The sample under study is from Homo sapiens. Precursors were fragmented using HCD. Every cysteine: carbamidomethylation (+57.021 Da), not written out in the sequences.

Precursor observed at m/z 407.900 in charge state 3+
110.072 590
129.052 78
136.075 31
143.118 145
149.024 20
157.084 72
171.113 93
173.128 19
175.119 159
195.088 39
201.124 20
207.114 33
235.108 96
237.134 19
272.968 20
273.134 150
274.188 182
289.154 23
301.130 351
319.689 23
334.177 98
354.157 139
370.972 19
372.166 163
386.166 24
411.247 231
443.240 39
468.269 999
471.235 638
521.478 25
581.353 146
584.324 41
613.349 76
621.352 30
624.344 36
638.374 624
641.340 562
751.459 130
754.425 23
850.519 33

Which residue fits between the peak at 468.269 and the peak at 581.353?
The gap is 113.084, which matches leucine or isoleucine (L/I), residue mass 113.084.

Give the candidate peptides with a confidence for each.
HYAVLGLGHVR (confidence 99%)

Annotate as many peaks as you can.
175.119: y_1, 274.188: y_2, 411.247: y_3, 468.269: y_4, 581.353: y_5, 638.374: y_6, 319.689: y_6²⁺, 751.459: y_7, 850.519: y_8, 301.130: b_2, 372.166: b_3, 471.235: b_4, 584.324: b_5, 641.340: b_6, 754.425: b_7, 621.352: y_6-NH3, 354.157: b_3-H2O, 273.134: a_2, 443.240: a_4, 613.349: a_6, 143.118: internal AV-CO, 171.113: internal AV, 195.088: internal GH, 207.114: internal YA-CO, 235.108: internal YA, 237.134: internal HV, 334.177: internal YAV, 110.072: imm(H), 136.075: imm(Y)

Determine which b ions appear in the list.
b2, b3, b4, b5, b6 and b7.

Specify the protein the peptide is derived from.
DnaJ homolog subfamily C member 2 (DNAJC2, Q99543), residues 89 to 99.

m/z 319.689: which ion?
m/z 319.689 is due to y_6²⁺, that is, the last 6 residues (GLGHVR), charge 2+.